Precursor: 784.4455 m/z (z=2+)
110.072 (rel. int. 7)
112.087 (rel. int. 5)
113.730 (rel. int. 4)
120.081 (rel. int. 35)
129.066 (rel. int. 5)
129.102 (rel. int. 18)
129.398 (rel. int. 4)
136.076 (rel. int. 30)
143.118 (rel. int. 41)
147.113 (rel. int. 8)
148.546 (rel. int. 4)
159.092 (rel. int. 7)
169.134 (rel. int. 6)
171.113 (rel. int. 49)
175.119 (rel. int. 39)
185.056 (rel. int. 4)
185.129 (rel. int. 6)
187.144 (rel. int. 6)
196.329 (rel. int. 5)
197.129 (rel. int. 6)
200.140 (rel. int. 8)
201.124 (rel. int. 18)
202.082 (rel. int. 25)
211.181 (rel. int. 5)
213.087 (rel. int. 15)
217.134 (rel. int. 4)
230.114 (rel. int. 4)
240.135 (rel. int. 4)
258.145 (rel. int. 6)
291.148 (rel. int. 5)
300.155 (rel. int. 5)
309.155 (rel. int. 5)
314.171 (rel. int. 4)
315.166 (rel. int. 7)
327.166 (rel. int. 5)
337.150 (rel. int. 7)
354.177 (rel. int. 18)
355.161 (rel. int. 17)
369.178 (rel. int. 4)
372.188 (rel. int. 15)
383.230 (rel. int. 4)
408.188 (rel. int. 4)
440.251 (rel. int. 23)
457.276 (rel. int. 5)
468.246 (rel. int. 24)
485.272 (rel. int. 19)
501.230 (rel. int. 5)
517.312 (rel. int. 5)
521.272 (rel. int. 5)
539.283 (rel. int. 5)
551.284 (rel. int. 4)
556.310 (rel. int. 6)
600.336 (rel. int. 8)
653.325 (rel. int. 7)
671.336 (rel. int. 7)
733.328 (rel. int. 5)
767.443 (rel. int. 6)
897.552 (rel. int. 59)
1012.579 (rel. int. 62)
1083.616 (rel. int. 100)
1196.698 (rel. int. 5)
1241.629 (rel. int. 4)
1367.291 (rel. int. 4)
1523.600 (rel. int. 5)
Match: GLSNIADIPGLTQLR
Probability: 0.99
Close rivals: none found
Chemical formula: C68H118N20O22 | Monoisotopic mass: 1566.8730 Da | Cleavages seen: 8 of 14 | Precursor neutral mass: 1566.876 Da
Identified fragments:
mz,ion
112.087,imm. R-NH3
143.118,a2
171.113,b2
175.119,y1
185.129,int(IA)
201.124,int(LS)
202.082,int(SN)
230.114,int(TQ)
240.135,b3-H2O
258.145,b3
300.155,int(IAD)
315.166,int(LSN)
354.177,b4-H2O
355.161,b4-NH3
372.188,b4
457.276,a5
468.246,b5-NH3
485.272,b5
517.312,y4
539.283,b6-NH3
556.310,b6
653.325,b7-H2O
671.336,b7
767.443,y7-NH3
897.552,y8
1012.579,y9
1083.616,y10
1196.698,y11

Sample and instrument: Digestion protease: trypsin. Instrument = Q Exactive.